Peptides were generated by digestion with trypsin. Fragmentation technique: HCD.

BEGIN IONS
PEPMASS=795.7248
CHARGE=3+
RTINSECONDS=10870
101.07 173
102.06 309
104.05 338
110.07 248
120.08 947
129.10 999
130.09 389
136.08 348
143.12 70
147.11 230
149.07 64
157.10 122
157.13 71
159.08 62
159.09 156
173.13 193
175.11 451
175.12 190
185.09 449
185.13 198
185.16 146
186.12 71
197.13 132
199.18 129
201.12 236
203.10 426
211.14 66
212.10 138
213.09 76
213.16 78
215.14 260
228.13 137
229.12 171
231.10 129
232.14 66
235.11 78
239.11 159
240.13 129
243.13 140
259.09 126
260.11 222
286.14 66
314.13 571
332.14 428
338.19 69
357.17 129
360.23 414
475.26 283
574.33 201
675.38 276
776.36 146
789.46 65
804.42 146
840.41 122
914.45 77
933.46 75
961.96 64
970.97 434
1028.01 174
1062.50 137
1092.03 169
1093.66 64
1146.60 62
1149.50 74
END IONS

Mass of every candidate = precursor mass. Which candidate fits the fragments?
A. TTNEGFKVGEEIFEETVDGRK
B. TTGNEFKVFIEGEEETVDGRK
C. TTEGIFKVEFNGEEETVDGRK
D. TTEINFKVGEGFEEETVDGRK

The answer is TTEINFKVGEGFEEETVDGRK, option D. Matched fragment ions of the b and y series: 10 for A, 11 for B, 12 for C and 15 for D.

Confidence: very strong, 99%
Annotated peaks: [(102.06, "imm(E)"), (120.08, "imm(F)"), (129.10, "y1-H2O"), (130.09, "y1-NH3"), (147.11, "y1"), (157.10, "internal VG"), (173.13, "internal TV-CO"), (175.11, "a2"), (185.09, "b2-H2O"), (201.12, "internal TV"), (203.10, "b2"), (213.09, "internal TE-H2O"), (215.14, "internal EI-CO"), (228.13, "internal IN"), (231.10, "internal TE"), (243.13, "internal EI"), (259.09, "internal EE"), (286.14, "internal VGE"), (314.13, "b3-H2O"), (332.14, "b3"), (338.19, "y6^2"), (357.17, "internal EIN"), (360.23, "y3"), (475.26, "y4"), (574.33, "y5"), (675.38, "y6"), (776.36, "y14^2"), (804.42, "y7"), (840.41, "y15^2"), (933.46, "y8"), (961.96, "y17-H2O^2"), (970.97, "y17^2"), (1062.50, "y9"), (1092.03, "y19^2")]